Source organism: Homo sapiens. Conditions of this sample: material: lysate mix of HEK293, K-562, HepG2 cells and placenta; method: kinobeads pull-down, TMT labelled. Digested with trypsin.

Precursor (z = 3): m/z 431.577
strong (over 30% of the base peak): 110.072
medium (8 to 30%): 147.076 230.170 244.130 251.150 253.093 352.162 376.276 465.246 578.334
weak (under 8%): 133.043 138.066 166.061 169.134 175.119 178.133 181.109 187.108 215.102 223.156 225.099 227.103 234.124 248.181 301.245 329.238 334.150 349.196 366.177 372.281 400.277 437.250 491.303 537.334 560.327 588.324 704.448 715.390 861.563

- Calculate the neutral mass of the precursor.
  1291.709 Da; that is (m/z − 1.00728) times 3.

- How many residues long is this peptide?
  Its length is 9 residues.

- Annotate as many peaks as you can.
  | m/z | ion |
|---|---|
| 376.276 | y1 +K(tmt) |
| 491.303 | y2 +D |
| 251.150 | b2 +LH |
| 366.177 | b3 +D |
| 465.246 | b4 +V |
| 578.334 | b5 +L |
| 715.390 | b6 +H |
| 560.327 | y3-H2O |
| 349.196 | b6-H2O++ |
| 223.156 | a2 |
| 437.250 | a4 |
| 187.108 | internal-DV-CO |
| 215.102 | internal-DV |
| 225.099 | internal-HS |
| 253.093 | internal-HD |
| 352.162 | internal-HDV |
| 110.072 | immonium H |
| 230.170 | whole tag |

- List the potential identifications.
  1) LHDVLHSDK(tmt) 0.99

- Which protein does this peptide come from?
  Cyclin-dependent kinase 5 (CDK5, Q00535), residues 66 to 74.

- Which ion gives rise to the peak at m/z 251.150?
  m/z 251.150 is labelled b2, which refers to the first 2 residues (LH), charge 1+.

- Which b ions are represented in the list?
  b2, b3, b4, b5 and b6.

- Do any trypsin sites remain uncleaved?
  The peptide contains none.